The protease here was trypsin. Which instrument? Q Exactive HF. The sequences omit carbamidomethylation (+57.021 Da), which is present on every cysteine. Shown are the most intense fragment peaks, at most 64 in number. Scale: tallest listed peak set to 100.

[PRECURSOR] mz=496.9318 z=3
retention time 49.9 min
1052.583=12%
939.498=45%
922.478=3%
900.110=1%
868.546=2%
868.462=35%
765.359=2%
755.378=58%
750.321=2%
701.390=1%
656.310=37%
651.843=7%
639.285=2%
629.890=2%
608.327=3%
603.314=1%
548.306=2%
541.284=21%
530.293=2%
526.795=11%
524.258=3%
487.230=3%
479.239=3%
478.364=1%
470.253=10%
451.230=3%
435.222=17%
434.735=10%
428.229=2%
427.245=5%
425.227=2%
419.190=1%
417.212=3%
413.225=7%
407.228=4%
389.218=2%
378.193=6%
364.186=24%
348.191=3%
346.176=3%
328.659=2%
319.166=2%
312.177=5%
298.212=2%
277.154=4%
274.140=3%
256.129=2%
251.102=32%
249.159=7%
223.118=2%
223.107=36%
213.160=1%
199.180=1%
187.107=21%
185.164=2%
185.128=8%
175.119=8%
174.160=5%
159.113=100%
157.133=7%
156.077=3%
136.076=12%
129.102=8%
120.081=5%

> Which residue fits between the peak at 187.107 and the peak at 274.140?
Observed 87.033, residue mass 87.032, matched to serine (S).

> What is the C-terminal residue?
R, arginine.

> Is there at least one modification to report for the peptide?
None.

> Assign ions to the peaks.
ion	m/z
y1	175.119
y2	312.177
y3	413.225
y4	541.284
y5	656.310
y5++	328.659
y6	755.378
y6++	378.193
y7	868.462
y7++	434.735
y8	939.498
y8++	470.253
y9	1052.583
y9++	526.795
y10++	608.327
y11++	651.843
b2	187.107
b3	274.140
y4-NH3	524.258
y5-NH3	639.285
y8-NH3	922.478
b3-H2O	256.129
b4-H2O	419.190
b6-H2O	603.314
a2	159.113
int. LA-CO	157.133
int. LA	185.128
int. IV-CO	185.164
int. IV	213.160
int. SY-CO	223.107
int. YL-CO	249.159
int. SY	251.102
int. YL	277.154
int. LAI	298.212
int. SYL-H2O	346.176
int. YLA	348.191
int. SYL	364.186
int. SYLA	435.222
imm. Y	136.076

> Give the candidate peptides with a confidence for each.
  SVSYLAIVDQTHR (near certain)